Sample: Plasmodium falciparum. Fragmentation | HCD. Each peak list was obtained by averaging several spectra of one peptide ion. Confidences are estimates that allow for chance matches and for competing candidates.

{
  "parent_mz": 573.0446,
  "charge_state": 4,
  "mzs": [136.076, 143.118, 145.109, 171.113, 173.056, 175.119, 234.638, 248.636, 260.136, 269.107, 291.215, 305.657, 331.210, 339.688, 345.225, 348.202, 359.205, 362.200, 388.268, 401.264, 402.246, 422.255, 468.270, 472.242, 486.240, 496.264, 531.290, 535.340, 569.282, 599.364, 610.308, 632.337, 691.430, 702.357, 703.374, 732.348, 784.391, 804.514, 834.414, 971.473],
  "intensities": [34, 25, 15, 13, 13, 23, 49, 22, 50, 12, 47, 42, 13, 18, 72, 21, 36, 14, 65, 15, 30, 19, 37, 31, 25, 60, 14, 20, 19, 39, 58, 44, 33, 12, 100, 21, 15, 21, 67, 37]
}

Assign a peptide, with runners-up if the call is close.
[+144.1021]-DVHNIYGLYVHMATADGLR (confident, 99%)

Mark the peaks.
175.119	y1
345.225	y3
531.290	y5
632.337	y6
703.374	y7
834.414	y8
971.473	y9
486.240	y9++
702.357	y13++
260.136	b1
359.205	b2
496.264	b3
248.636	b3++
610.308	b4
305.657	b4++
362.200	b5++
472.242	b7++
331.210	a2
468.270	a3
143.118	internal GL-CO
171.113	internal GL
173.056	internal DG
269.107	internal HM
136.076	Y immonium
145.109	intact tag

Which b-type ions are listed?
b1, b2, b3, b4, b5 and b7.